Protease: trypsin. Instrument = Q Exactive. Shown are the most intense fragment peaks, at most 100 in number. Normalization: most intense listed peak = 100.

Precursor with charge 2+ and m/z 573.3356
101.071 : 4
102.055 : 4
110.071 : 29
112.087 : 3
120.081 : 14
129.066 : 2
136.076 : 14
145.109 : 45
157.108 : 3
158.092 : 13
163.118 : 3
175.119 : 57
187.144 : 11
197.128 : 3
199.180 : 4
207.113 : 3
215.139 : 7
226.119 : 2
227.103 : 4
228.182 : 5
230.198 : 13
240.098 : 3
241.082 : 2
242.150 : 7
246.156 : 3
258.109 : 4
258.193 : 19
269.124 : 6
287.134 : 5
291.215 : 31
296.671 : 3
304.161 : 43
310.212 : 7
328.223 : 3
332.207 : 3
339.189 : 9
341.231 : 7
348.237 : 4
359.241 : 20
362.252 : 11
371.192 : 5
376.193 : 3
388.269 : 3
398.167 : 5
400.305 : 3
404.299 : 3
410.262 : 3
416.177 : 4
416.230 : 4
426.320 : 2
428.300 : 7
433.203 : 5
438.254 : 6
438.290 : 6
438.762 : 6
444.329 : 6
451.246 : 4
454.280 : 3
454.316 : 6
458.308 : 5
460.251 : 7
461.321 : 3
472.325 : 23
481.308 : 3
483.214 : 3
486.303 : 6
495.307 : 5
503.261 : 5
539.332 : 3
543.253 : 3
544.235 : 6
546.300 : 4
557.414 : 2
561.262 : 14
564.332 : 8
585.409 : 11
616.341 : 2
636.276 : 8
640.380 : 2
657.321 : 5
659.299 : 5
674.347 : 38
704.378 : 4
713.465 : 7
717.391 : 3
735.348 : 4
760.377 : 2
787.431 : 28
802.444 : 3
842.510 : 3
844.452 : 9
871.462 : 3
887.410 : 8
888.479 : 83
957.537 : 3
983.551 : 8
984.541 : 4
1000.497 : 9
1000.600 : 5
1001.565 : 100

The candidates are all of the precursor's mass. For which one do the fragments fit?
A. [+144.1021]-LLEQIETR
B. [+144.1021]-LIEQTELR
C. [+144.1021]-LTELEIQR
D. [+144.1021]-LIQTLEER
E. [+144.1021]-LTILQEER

E ([+144.1021]-LTILQEER). b and y ions matched to peaks: 3 for A, 3 for B, 5 for C, 7 for D and 13 for E.

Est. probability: 0.99
Peak assignments: y(1) 175.119, y(2) 304.161, y(3) 433.203, y(4) 561.262, y(5) 674.347, y(6) 787.431, y(7) 888.479, b(1) 258.193, b(2) 359.241, b(3) 472.325, b(4) 585.409, b(5) 713.465, b(6) 842.510, y(1)-H2O 157.108, y(1)-NH3 158.092, y(2)-NH3 287.134, y(3)-NH3 416.177, y(4)-H2O 543.253, y(4)-NH3 544.235, y(5)-NH3 657.321, b(2)-H2O 341.231, b(3)-H2O 454.316, a(1) 230.198, a(3) 444.329, a(4) 557.414, p-H2O 2+ 564.332, TI-CO internal 187.144, TI-H2O internal 197.128, TI internal 215.139, QE-H2O internal 240.098, LQ internal 242.150, QE internal 258.109, TIL-H2O internal 310.212, TIL internal 328.223, LQE internal 371.192, imm(Q) 101.071, imm(E) 102.055, imm(R-NH3) 112.087, cleaved tag 145.109